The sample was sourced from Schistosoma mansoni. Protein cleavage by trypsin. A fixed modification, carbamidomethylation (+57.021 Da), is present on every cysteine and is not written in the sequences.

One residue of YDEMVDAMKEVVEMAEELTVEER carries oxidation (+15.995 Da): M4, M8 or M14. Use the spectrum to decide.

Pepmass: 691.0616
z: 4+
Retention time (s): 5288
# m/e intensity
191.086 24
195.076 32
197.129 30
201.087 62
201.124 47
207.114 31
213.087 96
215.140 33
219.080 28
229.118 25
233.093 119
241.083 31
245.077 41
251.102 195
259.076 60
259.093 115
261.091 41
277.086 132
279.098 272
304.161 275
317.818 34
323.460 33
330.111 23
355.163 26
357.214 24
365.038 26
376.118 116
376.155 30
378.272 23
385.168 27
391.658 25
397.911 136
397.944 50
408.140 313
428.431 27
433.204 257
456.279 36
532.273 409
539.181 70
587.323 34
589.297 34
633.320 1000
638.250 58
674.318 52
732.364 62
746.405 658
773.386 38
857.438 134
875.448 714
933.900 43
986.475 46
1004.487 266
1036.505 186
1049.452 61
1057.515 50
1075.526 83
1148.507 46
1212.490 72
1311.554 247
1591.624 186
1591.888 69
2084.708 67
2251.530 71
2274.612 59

The modification is on M14: YDEMVDAMKEVVEM[+15.9949]AEELTVEER. The fragment evidence, b10 at 1212.490 and b11 at 1311.554, agrees with M14 but not with M8. Ion evidence (b4 at 539.181, b10 at 1212.490 and b11 at 1311.554) fits M14, not M4.

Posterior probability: 0.98
Marked peaks:
int. M[+15.9949]A-CO 191.086
int. LT-H2O 197.129
int. AE 201.087
int. TV 201.124
int. LT 215.140
int. M[+15.9949]A 219.080
int. EV 229.118
int. EE-H2O 241.083
int. DE 245.077
a2 251.102
int. EM[+15.9949]-H2O 259.076
int. EE 259.093
int. EM 261.091
int. EM[+15.9949] 277.086
b2 279.098
y2 304.161
int. KEV 357.214
int. DEM 376.118
int. VEM[+15.9949] 376.155
b3 408.140
y3 433.204
int. KEVV 456.279
y4 532.273
b4 539.181
y5 633.320
b5 638.250
y6 746.405
y7-H2O 857.438
y7 875.448
y8-H2O 986.475
y8 1004.487
y9-H2O 1057.515
y9 1075.526
b10 1212.490
b11 1311.554